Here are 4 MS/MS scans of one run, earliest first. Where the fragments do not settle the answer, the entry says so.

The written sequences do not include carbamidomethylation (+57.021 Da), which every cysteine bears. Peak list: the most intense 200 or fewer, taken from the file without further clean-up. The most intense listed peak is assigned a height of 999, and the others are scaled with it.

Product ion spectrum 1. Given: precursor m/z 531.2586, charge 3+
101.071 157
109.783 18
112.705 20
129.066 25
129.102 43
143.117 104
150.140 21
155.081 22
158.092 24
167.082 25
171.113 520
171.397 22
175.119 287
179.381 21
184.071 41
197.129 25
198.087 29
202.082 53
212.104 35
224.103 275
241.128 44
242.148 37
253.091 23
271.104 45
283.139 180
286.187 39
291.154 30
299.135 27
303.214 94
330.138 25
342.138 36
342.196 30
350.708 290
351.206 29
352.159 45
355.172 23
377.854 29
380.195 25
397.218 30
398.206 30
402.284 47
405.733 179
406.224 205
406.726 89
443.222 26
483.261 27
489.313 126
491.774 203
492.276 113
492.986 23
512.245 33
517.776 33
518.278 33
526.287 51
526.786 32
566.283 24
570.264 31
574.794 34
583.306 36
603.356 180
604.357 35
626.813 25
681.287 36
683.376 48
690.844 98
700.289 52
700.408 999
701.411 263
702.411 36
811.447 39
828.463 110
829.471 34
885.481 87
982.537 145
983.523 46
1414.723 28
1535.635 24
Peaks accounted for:
ion	m/z
y1 +R	175.119
y2 +K	303.214
y3 +V	402.284
y4 +S	489.313
y5 +N	603.356
y6 +P	700.408
y6++	350.708
y7 +Q	828.463
y8 +G	885.481
y9 +P	982.537
y9++	491.774
b2 +LG	171.113
b3 +A	242.148
b5 +SN	443.222
y1-NH3	158.092
y2-NH3	286.187
y6-NH3	683.376
y6-NH3++	342.196
y7-NH3	811.447
y7-H2O++	405.733
y7-NH3++	406.224
y9-NH3++	483.261
y10-H3PO4++	526.287
y11-H3PO4++	583.306
y12-H3PO4++	626.813
y14-H3PO4++	690.844
b6-H3PO4	512.245
a2	143.117
internal GA	129.066
internal PG	155.081
internal SN-H2O	184.071
internal SN	202.082
internal PN	212.104
internal PGQ	283.139
internal PNS	299.135
internal GASN	330.138
internal PGQP	380.195
Imm-Q	101.071
y6++ 13C	351.206
y7-NH3++ 13C	406.726
y9++ 13C	492.276
y10-H3PO4++ 13C	526.786
y5 13C	604.357
y6 13C	701.411
y6 13C2	702.411
y7 13C	829.471
Plausible peptides: {"LGASNS(ph)PGQPNSVKR": 0.99}
Modifications: phosphorylation on S6; Elemental formula: C62H107N22O25P; Matched intensity: 82%; Bond coverage: 12 of 14; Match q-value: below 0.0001

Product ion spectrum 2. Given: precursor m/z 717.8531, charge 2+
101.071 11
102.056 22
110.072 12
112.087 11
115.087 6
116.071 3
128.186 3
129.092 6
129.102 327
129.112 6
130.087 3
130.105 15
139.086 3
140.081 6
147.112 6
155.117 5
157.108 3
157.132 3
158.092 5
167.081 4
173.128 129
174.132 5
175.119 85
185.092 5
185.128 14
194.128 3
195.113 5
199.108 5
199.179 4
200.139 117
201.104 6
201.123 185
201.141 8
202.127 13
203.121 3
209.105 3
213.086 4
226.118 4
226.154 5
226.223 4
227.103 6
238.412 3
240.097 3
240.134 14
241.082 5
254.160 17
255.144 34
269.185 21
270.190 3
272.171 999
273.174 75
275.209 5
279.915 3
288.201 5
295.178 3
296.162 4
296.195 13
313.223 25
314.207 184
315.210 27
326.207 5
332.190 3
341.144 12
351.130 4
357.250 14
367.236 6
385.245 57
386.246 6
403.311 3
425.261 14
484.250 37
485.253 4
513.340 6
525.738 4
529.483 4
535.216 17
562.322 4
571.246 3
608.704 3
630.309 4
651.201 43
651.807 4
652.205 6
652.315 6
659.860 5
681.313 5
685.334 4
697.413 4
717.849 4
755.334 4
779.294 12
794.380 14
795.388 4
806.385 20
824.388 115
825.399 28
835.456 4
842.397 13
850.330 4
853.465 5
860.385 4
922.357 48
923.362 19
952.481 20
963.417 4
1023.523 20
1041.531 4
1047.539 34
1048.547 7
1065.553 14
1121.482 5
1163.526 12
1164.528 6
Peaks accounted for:
ion	m/z
y1 +R	175.119
y2 +P	272.171
y4 +PD	484.250
y8	922.357
y9++ +K	525.738
b2 +SI	201.123
b3 +L	314.207
b4 +A	385.245
b5 +K	513.340
b11	1163.526
y1-H2O	157.108
y1-NH3	158.092
y2-H2O	254.160
y2-NH3	255.144
y8-H3PO4	824.388
y9-H3PO4	952.481
y10-H3PO4	1023.523
b3-H2O	296.195
b4-H2O	367.236
b11-H3PO4	1065.553
a2	173.128
a4	357.250
p++	717.849
internal LA-CO	157.132
internal PS-H2O	167.081
internal PS	185.092
internal LA	185.128
internal AK	200.139
internal PD	213.086
internal KP	226.154
internal LAK	313.223
internal PSSS(ph)PD	651.201
Imm-R-NH3	112.087
Imm-R	129.112
a2 13C	174.132
internal AK 13C	201.141
b2 13C	202.127
y2 13C	273.174
b3 13C	315.210
b4 13C	386.246
y4 13C	485.253
internal PSSS(ph)PD 13C	652.205
y8-H3PO4 13C	825.399
y8 13C	923.362
b11 13C	1164.528
Plausible peptides: {"SILAKPSSS(ph)PDPR": 0.60, "SILAKPSS(ph)SPDPR": 0.20, "SILAKPS(ph)SSPDPR": 0.20}

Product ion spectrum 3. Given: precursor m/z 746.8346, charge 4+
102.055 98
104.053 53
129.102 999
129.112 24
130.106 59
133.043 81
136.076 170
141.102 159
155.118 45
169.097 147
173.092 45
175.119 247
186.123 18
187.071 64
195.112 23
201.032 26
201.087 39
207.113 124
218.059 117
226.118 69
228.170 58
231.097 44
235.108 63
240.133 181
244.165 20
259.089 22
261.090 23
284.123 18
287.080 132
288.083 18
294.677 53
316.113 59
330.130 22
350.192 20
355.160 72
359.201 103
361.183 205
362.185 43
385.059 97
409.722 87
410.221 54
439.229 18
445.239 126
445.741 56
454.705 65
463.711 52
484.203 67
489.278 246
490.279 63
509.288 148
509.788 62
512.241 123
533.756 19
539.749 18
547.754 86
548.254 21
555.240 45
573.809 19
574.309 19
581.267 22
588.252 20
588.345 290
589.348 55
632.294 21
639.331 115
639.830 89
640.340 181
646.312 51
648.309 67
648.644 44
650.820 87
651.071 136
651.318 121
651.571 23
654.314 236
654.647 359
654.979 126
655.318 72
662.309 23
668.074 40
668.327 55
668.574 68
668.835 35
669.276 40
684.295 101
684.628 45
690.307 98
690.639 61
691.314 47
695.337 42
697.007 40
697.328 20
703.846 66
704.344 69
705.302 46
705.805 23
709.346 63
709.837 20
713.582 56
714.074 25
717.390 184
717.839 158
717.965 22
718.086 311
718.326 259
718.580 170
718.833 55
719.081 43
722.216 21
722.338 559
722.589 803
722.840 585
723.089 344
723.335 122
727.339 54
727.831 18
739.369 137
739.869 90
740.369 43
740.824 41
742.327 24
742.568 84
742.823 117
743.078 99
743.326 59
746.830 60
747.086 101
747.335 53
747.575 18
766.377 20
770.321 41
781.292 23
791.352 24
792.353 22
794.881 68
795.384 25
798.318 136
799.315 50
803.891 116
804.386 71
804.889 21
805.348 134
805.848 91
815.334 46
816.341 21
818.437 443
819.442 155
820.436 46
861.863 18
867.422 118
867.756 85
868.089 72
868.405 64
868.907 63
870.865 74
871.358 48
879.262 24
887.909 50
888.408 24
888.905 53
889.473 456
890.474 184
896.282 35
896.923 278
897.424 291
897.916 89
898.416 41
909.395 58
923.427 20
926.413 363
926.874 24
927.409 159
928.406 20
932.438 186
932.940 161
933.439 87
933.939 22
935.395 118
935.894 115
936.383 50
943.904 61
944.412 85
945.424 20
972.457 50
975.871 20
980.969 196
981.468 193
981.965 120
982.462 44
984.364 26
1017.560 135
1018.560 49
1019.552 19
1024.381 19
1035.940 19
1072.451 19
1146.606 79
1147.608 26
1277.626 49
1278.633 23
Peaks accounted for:
ion	m/z
y1 +R	175.119
y3++ +FE	226.118
y8	1146.606
y8++	573.809
y13++	926.413
b5	705.302
b12++	684.295
b13++ +I	740.824
b7-H3PO4++	361.183
b15-H3PO4++	870.865
p-H3PO4++++	722.338
p-H2O++++	742.327
p-NH3++++	742.568
p++++	746.830
Imm-E	102.055
Imm-M	104.053
Imm-R	129.112
Imm-Y	136.076
y8++ 13C	574.309
p-H3PO4++++ 13C	722.589
p-H3PO4++++ 13C2	722.840
p-H3PO4++++ 13C3	723.089
p-NH3++++ 13C	742.823
p-NH3++++ 13C2	743.078
p-NH3++++ 13C3	743.326
p++++ 13C	747.086
p++++ 13C2	747.335
y8 13C	1147.608
Plausible peptides: {"KTT(ph)FFGGNSISM(ox)IDY(ph)LIWPWFER": 0.35, "KT(ph)TFFGGNSISM(ox)IDY(ph)LIWPWFER": 0.25, "KTTFFGGNS(ph)ISM(ox)IDY(ph)LIWPWFER": 0.10}

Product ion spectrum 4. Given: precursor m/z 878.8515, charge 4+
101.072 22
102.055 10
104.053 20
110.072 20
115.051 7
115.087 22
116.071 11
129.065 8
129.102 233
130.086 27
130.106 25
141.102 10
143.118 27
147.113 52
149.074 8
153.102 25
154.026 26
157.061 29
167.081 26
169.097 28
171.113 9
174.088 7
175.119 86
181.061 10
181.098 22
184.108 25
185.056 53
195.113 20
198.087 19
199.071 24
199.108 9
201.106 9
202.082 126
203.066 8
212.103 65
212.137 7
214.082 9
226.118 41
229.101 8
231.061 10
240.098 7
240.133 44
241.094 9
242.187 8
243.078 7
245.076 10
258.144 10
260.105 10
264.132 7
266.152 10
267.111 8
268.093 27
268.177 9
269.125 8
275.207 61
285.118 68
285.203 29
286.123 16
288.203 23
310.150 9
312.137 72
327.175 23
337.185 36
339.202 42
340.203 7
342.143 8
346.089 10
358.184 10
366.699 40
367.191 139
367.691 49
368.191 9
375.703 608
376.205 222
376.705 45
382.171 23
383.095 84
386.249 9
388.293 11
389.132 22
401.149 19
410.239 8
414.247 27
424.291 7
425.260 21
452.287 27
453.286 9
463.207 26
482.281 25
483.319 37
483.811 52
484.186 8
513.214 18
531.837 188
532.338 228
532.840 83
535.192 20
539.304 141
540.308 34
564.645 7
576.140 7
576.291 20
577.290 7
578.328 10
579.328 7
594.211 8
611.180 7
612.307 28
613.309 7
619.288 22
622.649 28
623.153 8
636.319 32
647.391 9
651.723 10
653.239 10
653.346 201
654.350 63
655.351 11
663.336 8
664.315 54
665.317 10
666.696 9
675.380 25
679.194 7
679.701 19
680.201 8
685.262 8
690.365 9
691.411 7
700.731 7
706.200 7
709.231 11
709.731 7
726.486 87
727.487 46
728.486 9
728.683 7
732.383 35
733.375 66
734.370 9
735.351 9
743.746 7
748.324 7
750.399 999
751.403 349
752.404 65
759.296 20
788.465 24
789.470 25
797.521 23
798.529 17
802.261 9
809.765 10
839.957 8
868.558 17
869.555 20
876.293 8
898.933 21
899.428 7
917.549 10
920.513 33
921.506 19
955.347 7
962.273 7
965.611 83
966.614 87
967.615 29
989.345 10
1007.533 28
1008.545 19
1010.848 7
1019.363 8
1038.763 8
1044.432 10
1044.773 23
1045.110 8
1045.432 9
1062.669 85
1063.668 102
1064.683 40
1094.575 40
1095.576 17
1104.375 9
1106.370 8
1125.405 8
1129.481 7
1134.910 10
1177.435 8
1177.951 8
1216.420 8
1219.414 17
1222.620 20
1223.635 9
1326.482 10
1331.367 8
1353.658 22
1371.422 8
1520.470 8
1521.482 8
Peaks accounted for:
ion	m/z
y1 +R	175.119
y2 +I	288.203
y3 +H	425.260
y4 +G	482.281
y5 +G	539.304
y6 +N	653.346
y6++	327.175
y7 +P	750.399
y7++	375.703
y9 +GI	920.513
y10 +S	1007.533
y11 +S	1094.575
y12 +Q	1222.620
y13 +M	1353.658
y17++	898.933
b2 +SN	202.082
b3 +T(ph)	383.095
b5 +PM	611.180
b12	1371.422
b13++ +D	743.746
y6-NH3	636.319
y7-NH3	733.375
y7-NH3++	367.191
y14-H2O++	732.383
b2-NH3	185.056
b3-H3PO4	285.118
b4-H3PO4	382.171
b5-H3PO4	513.214
b7-H3PO4	685.262
b15-H3PO4++	809.765
a2	174.088
internal GG	115.051
internal GI-CO	143.118
internal GI	171.113
internal PN-CO	184.108
internal PM-CO	201.106
internal DD-CO	203.066
internal PN	212.103
internal PM	229.101
internal DD	231.061
internal EK-H2O	240.133
internal DE	245.076
internal EK	258.144
internal MQ	260.105
internal PNG	269.125
internal PMG	286.123
internal DDD	346.089
internal PMGD	401.149
internal PNGGH	463.207
internal PNGGHI	576.291
Imm-Q	101.072
Imm-E	102.055
Imm-M	104.053
Imm-H	110.072
y7-NH3++ 13C	367.691
y7-NH3++ 13C2	368.191
y7++ 13C	376.205
y7++ 13C2	376.705
y5 13C	540.308
internal PNGGHI 13C	577.290
y6 13C	654.350
y6 13C2	655.351
y7 13C	751.403
y7 13C2	752.404
y17++ 13C	899.428
y11 13C	1095.576
Plausible peptides: {"SNT(ph)PMGDKDDDDDDDADEKMQSSGIPNGGHIR": 0.99}
Modifications: phosphorylation on T3; Elemental formula: C134H211N42O63PS2; Matched intensity: 57%; Bond coverage: 18 of 31; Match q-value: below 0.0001

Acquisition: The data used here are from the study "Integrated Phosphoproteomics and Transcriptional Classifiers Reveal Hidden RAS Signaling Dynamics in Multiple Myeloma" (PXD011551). Species: Homo sapiens. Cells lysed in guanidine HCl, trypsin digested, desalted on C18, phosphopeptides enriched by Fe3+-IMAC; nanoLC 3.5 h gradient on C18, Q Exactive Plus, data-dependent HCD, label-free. Experimental condition: health: multiple myeloma; strain: AMO-1; extract: phosphopeptide enrichment (Fe3+-IMAC). Proteins were proteolysed with trypsin. Spectra were acquired by HCD fragmentation; the instrument was Q Exactive Plus.